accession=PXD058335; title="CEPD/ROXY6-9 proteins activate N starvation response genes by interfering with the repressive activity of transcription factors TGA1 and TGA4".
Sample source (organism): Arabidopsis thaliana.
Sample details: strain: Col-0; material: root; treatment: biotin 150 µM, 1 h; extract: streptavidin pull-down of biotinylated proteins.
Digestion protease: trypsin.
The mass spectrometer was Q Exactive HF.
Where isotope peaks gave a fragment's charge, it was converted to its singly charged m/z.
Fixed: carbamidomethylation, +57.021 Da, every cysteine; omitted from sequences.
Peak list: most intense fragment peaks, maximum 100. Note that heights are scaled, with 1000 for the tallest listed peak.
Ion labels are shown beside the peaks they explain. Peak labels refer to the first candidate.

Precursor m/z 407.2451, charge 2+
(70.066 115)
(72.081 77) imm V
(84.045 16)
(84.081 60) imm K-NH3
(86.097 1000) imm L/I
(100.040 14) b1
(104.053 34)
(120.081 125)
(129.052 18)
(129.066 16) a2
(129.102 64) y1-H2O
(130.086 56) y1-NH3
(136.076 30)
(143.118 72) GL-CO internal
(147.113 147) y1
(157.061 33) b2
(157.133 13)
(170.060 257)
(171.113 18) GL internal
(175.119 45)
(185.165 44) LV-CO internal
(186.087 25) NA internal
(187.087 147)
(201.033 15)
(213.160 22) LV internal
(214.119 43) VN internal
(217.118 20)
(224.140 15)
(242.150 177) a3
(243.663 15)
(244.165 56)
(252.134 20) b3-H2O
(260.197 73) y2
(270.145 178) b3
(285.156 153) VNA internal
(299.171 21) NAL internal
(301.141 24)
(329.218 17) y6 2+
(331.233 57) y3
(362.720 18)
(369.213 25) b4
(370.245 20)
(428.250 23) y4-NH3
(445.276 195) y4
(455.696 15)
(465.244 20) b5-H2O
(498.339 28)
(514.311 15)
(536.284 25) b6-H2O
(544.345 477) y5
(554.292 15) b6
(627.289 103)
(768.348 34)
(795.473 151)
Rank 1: [+27.9949]-AGLVNALK, 80%